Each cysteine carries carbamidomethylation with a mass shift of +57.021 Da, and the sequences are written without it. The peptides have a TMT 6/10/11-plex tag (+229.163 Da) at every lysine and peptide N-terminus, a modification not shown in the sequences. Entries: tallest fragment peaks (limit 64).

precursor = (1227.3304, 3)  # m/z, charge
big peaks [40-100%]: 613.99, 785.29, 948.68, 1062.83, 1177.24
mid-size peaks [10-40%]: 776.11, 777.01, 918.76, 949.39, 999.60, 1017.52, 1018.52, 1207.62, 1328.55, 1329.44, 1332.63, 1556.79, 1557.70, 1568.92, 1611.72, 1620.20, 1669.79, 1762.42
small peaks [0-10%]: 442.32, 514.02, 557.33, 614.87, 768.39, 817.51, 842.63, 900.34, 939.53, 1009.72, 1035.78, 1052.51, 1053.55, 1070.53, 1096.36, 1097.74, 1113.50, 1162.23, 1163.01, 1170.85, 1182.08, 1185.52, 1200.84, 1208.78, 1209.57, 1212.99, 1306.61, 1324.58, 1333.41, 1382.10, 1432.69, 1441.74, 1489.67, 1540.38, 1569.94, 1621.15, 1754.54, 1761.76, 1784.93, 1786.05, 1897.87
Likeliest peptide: IVCTNTVPVDLDLDIVDQVDISPTIAEAIRR, very strong, 99%
PTMs: only the fixed ones
Monoisotopic mass: 3678.9705 Da
Share of listed intensity explained: 56%
Protein match: Ribose-phosphate pyrophosphokinase 2 (PRS2, P38620)
Position in protein: 272-302
Taxon: Saccharomyces cerevisiae
Residues whose order the peaks leave open: I1-V2, C3-T4, P8-D10, L13-D14, Q18-D20, P23-R31
Annotated peaks: 514.02: y9++ | 557.33: y10++ | 613.99: y11++ | 1568.92: y14 | 842.63: y15++ | 948.68: y17++ | 1062.83: y19++ | 1332.63: y24++ | 1382.10: y25++ | 1489.67: y27++ | 1620.20: y29++ | 442.32: b2 | 817.51: b5 | 1017.52: b7 | 1328.55: b10 | 1441.74: b11 | 1556.79: b12 | 1784.93: b14 | 1897.87: b15 | 1209.57: y11-NH3 | 939.53: y17-H2O++ | 900.34: b6-H2O | 949.39: b15++ or y26-H2O+++ | 1669.79: b13 or y30++ | 1018.52: b7 M+1 | 1329.44: b10 M+1 | 1557.70: b12 M+1 | 1569.94: y14 M+1 | 1786.05: b14 M+1

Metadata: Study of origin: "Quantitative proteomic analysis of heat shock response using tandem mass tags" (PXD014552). In terms of species, the sample is from Saccharomyces cerevisiae. Sample conditions: run type: fraction series; method: TMT 2-plex, multinotch SPS-MS3, Orbitrap Fusion; fraction: super-fraction 6. MS2 resolution: low (0.5 m/z tolerance).